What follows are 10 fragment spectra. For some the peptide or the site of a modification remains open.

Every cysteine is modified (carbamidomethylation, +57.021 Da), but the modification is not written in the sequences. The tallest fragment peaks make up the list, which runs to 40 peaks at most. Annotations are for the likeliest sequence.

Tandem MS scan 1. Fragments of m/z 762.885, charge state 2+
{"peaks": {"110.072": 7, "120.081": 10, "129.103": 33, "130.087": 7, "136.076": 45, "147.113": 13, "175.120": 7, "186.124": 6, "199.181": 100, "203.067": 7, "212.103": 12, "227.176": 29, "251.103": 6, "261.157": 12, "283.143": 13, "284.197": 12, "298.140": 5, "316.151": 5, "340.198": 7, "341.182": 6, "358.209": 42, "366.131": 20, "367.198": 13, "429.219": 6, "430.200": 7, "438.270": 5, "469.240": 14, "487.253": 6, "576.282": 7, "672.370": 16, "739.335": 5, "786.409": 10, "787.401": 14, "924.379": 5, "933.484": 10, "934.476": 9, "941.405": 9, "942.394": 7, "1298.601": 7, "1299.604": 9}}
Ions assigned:
147.113	y1 +K
261.157	y2 +N
358.209	y3 +P
487.253	y4 +E
672.370	y6 +GK
786.409	y7 +N
933.484	y8 +F
1298.601	y11 +SDY
227.176	b2 +LI
129.103	y1-H2O
130.087	y1-NH3
340.198	y3-H2O
341.182	y3-NH3
469.240	y4-H2O
199.181	a2
186.124	int(GK)
203.067	int(SD)
212.103	int(PN)
298.140	int(ISD-H2O)
316.151	int(ISD)
366.131	int(SDY)
120.081	Imm-F
136.076	Imm-Y
1299.604	y11 isotope
Match: LISDYFNGKEPNK
Confidence: 99%
Competing matches: n/a

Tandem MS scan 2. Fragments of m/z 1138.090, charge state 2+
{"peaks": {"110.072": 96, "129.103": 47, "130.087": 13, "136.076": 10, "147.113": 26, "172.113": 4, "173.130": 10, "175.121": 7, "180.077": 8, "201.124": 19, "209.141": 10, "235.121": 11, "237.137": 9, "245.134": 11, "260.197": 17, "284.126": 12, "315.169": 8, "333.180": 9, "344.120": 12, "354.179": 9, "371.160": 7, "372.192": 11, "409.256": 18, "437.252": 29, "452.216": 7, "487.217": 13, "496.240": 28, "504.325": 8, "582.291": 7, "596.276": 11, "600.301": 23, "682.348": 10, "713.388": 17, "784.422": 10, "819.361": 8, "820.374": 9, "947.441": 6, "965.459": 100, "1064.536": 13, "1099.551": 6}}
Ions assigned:
147.113	y1 +K
333.180	y3 +GE
496.240	y4 +Y
682.348	y6 +SV
965.459	y9 +PGE
1064.536	y10 +V
372.192	b4
487.217	b5 +D
600.301	b6 +L
713.388	b7 +L
784.422	b8 +A
129.103	y1-H2O
130.087	y1-NH3
315.169	y3-H2O
947.441	y9-H2O
354.179	b4-H2O
582.291	b6-H2O
173.130	int(TV-CO)
201.124	int(TV)
284.126	int(PGE)
371.160	int(PGES)
136.076	Imm-Y
Match: GGKEDLLATVNLVPGESVYGEK
Confidence: 99%
Competing matches: n/a

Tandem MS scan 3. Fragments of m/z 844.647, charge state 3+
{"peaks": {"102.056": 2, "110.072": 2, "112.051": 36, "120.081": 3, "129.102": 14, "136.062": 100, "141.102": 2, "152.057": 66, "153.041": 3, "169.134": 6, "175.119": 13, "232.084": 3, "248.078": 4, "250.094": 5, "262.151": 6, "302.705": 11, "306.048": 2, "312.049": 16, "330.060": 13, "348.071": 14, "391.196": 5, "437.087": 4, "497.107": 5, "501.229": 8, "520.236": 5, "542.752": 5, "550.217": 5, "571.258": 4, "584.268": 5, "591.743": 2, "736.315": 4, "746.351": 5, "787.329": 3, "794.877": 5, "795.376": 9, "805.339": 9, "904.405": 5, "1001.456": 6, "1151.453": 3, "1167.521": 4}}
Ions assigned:
175.119	y1 +R
520.236	y4 +ETD
736.315	y6 +TD
550.217	y9 2+ +PVS(ph)
391.196	b3 +KFD
1151.453	b10
805.339	y7-H3PO4
904.405	y8-H3PO4
1001.456	y9-H3PO4
501.229	y9-H3PO4 2+
591.743	y10-H3PO4 2+
102.056	Imm-E
120.081	Imm-F
Match: KFDSQDDDEATT(ph)PVS(ph)TDETDR
Confidence: 70%
Competing matches: KFDSQDDDEAT(ph)TPVS(ph)TDETDR, probability 10%; KFDSQDDDEATT(ph)PVST(ph)DETDR, probability 5%

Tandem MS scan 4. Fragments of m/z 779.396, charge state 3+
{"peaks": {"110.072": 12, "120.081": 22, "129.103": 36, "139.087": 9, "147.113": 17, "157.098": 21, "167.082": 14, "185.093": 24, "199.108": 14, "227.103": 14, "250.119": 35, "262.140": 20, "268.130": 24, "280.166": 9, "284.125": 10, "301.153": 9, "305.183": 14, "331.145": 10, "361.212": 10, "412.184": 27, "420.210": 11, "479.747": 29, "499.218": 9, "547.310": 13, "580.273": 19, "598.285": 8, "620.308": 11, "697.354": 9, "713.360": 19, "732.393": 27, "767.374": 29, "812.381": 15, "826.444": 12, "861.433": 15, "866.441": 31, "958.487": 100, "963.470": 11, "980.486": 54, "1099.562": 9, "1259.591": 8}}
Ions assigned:
147.113	y1 +K
262.140	y2 +D
361.212	y3 +V
547.310	y5 +SV
732.393	y7 +GQ
861.433	y8 +E
958.487	y9 +P
479.747	y9 2+
620.308	b6
767.374	b7 +F
866.441	b8 +V
980.486	b9 +N
129.103	y1-H2O
157.098	int(PS-CO)
167.082	int(PS-H2O)
185.093	int(PS)
199.108	int(PE-CO)
227.103	int(PE)
284.125	int(PEG)
412.184	int(PEGQ)
499.218	int(PEGQS)
598.285	int(PEGQSV)
120.081	Imm-F
Match: KFGATDFVNPSTLPEGQSVVDK
Confidence: 99%
Competing matches: n/a

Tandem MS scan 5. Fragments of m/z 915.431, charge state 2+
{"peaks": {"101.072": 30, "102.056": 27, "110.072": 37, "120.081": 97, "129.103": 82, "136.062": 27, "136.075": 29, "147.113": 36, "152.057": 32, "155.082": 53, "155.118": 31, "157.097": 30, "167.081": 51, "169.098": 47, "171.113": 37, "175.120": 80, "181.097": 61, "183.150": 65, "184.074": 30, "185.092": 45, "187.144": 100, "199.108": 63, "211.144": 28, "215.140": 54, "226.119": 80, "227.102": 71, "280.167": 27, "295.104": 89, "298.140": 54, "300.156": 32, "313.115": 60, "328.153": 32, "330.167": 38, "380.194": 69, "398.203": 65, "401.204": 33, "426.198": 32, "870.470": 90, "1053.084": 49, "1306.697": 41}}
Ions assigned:
147.113	y1 +K
1306.697	y12
129.103	y1-H2O
313.115	b4-H3PO4
426.198	b5-H3PO4
102.056	a1
120.081	Imm-F
Match: EGGS(ph)IPITLTFEEATGK
Confidence: 60%
Competing matches: other, probability 40%

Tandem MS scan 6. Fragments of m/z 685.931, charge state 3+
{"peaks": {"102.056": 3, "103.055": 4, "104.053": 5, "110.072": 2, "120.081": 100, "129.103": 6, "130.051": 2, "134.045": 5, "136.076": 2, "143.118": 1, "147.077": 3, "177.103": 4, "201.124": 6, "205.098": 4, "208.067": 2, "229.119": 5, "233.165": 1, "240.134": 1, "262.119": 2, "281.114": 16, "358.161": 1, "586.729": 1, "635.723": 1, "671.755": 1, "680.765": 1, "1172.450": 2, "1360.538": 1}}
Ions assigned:
134.045	y1 +D
281.114	y2 +F
229.119	b2 +VE
358.161	b3 +E
635.723	b10 2+
586.729	b10-H3PO4 2+
680.765	b12-H3PO4 2+
201.124	a2
177.103	int(GF-CO)
205.098	int(GF)
262.119	int(GFG)
102.056	Imm-E
104.053	Imm-M
120.081	Imm-F
Match: VEEKEES(ph)DEDMGFGLFD
Confidence: 90%
Competing matches: n/a

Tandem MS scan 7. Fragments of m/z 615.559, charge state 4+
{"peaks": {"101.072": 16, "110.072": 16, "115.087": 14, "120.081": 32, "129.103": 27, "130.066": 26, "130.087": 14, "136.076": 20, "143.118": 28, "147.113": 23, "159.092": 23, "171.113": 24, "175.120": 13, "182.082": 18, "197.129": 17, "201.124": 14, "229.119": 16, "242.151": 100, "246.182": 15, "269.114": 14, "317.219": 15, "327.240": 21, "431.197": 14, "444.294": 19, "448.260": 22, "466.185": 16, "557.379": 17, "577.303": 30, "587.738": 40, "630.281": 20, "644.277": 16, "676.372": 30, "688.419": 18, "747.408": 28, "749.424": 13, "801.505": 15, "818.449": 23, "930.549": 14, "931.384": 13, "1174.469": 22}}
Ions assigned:
147.113	y1 +K
246.182	y2 +V
317.219	y3 +A
448.260	y4 +M
577.303	y5 +E
676.372	y6 +V
747.408	y7 +A
818.449	y8 +A
242.151	b3 +AGL
129.103	y1-H2O
130.087	y1-NH3
101.072	a2
143.118	int(GL-CO)
171.113	int(GL)
201.124	int(VE-CO)
229.119	int(VE)
431.197	int(AVEM)
110.072	Imm-H
159.092	Imm-W
Match: AGLIPGSHNHGEDWGLAAVEMAVK
Confidence: 90%
Competing matches: n/a

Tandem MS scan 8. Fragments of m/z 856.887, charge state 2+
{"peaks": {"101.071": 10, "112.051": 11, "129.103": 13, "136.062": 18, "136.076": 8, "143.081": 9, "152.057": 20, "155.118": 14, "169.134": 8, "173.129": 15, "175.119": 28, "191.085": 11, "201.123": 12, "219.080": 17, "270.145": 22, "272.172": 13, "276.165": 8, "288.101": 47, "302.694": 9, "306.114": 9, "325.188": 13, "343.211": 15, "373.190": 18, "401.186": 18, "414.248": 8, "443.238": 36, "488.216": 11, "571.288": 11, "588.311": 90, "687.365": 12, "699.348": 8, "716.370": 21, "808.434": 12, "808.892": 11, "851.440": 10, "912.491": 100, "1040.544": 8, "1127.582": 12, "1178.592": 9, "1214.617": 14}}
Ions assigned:
175.119	y1 +R
276.165	y2 +T
588.311	y5 +PSQ
716.370	y6 +Q
912.491	y8 +PV
1040.544	y9 +Q
1127.582	y10 +S
1214.617	y11 +S
219.080	b2 +SM
571.288	y5-NH3
699.348	y6-NH3
288.101	b3-H3PO4
401.186	b4-H3PO4
488.216	b5-H3PO4
191.085	a2
173.129	int(LS-CO)
201.123	int(LS)
325.188	int(QPV)
101.071	Imm-Q
Match: SMS(ph)LSSQPVQPSQTR
Confidence: 80%
Competing matches: SMSLS(ph)SQPVQPSQTR, probability 15%

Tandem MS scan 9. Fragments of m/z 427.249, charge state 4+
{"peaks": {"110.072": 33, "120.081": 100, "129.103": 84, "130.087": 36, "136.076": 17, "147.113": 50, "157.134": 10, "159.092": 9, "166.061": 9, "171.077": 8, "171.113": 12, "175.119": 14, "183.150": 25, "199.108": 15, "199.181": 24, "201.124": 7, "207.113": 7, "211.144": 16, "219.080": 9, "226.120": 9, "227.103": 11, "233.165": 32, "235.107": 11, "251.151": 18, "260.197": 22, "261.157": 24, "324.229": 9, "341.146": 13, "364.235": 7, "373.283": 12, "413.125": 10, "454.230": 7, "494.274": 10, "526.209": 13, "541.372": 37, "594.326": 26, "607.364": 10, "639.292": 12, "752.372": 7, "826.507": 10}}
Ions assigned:
147.113	y1 +K
260.197	y2 +L
373.283	y3 +L
826.507	y7
364.235	b3 +LIH
639.292	b5 +CD
752.372	b6 +L
129.103	y1-H2O
130.087	y1-NH3
199.181	a2
341.146	int(PEN)
413.125	int(HCD)
454.230	int(PENI)
526.209	int(IHCD)
110.072	Imm-H
Match: LIHCDLKPENILLK
Confidence: 99%
Competing matches: n/a

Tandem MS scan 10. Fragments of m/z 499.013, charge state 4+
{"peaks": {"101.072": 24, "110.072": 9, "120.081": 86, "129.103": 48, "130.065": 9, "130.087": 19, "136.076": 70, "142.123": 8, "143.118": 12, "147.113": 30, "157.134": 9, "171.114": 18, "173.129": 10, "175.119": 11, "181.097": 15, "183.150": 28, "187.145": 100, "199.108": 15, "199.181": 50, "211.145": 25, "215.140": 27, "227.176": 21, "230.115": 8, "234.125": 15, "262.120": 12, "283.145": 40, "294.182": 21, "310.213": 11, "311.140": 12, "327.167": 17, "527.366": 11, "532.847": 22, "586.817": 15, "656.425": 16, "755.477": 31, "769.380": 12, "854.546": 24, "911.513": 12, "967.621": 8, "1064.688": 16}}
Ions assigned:
147.113	y1 +K
294.182	y2 +F
911.513	y7
586.817	y9 2+ +NF
311.140	b2 +YF
129.103	y1-H2O
130.087	y1-NH3
283.145	a2
327.167	int(PTQ)
101.072	Imm-Q
120.081	Imm-F
136.076	Imm-Y
Match: YFPTQALNFAFRDKFK
Confidence: 90%
Competing matches: n/a

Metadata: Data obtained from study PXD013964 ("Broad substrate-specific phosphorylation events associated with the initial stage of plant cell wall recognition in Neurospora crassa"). Species: Neurospora crassa. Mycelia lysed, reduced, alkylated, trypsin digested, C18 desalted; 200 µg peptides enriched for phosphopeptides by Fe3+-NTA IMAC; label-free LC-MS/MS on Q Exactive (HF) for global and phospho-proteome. Digest: trypsin.